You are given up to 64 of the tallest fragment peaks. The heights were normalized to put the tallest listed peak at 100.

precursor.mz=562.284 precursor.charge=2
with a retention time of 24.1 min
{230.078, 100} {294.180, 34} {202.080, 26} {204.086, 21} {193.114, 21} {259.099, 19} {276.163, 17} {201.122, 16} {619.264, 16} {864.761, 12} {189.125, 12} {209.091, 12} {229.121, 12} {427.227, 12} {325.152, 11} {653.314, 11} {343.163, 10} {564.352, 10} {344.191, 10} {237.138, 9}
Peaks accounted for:
* 294.180 = y2
* 653.314 = y5
* 230.078 = b2
* 343.163 = b3
* 325.152 = b3-H2O
* 202.080 = a2
Proposed peptides:
1) NDLKEETFK: 98%
Molecular formula: C49H78N12O18 | Theoretical neutral mass: 1122.5557 Da | Cleavages seen: 4 of 8 | Observed mass: 1122.553 Da | Residues the ladder does not order: N1-D2, E5-T7, F8-K9

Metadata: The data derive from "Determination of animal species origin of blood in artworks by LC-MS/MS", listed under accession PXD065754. The sample: extract: tryptic peptide digest. Peptides were produced with trypsin as the protease. Mass spectrometer: timsTOF HT.